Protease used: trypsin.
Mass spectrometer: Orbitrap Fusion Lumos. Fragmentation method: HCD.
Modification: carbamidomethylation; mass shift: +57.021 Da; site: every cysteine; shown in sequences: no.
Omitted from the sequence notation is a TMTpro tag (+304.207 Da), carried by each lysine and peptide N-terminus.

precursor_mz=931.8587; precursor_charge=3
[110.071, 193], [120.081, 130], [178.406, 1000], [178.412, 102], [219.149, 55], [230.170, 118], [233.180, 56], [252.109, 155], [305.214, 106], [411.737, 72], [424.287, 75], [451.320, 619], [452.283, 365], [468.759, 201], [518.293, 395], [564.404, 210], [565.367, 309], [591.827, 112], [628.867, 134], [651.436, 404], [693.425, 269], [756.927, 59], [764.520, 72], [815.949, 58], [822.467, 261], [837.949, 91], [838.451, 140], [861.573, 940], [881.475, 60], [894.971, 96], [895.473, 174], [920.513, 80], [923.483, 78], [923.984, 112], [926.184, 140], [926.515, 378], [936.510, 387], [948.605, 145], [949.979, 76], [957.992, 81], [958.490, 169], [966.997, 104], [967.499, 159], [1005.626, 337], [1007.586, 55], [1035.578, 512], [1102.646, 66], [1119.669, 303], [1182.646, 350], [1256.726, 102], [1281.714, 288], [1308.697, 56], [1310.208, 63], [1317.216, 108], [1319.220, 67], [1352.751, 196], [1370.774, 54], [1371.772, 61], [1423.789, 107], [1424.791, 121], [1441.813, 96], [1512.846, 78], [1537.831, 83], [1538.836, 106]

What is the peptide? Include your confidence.
#1 FIQENVFVAANHNGSPLSIK [0.99]

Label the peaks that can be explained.
* 861.57 = y5
* 451.32 = y1
* 1035.58 = b6
* 651.44 = y3
* 936.51 = b5
* 926.52 = p-NH3³⁺ iso1
* 452.28 = b1
* 1182.65 = b7
* 1005.63 = y7
* 565.37 = b2
* 1119.67 = y8
* 1281.71 = b8
* 693.43 = b3
* 822.47 = b4
* 564.40 = y2
* 1352.75 = b9
* 110.07 = Imm-H
* 895.47 = b13²⁺ iso1
* 958.49 = b15-NH3²⁺
* 967.50 = b15²⁺ iso1
* 252.11 = internal-NH
* 948.61 = y6
* 838.45 = b12²⁺ iso1
* 926.18 = p-NH3³⁺
* 628.87 = y9²⁺
* 120.08 = Imm-F
* 1424.79 = y11-NH3
* 923.98 = b14²⁺ iso1
* 1423.79 = b10
* 305.21 = tag ion
* 1538.84 = b11 iso1
* 967.00 = b15²⁺
* 1256.73 = y9
* 894.97 = b13²⁺
* 1441.81 = y11
* 837.95 = b12²⁺
* 1537.83 = b11
* 957.99 = b15-H2O²⁺
* 923.48 = b14²⁺
* 1512.85 = y12
* 424.29 = a1
* 764.52 = y4
* 1102.65 = y8-NH3
* 1371.77 = y10 iso1
* 756.93 = y12²⁺
* 1007.59 = a6
* 1370.77 = y10

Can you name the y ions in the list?
y1, y2, y3, y4, y5, y6, y7, y8, y9, y10, y11 and y12.

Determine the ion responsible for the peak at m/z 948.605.
m/z 948.605 corresponds to y6, i.e. the last 6 residues (SPLSIK), charge 1+.

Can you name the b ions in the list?
b1, b2, b3, b4, b5, b6, b7, b8, b9, b10, b11, b12, b13, b14 and b15.

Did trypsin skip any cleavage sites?
None present.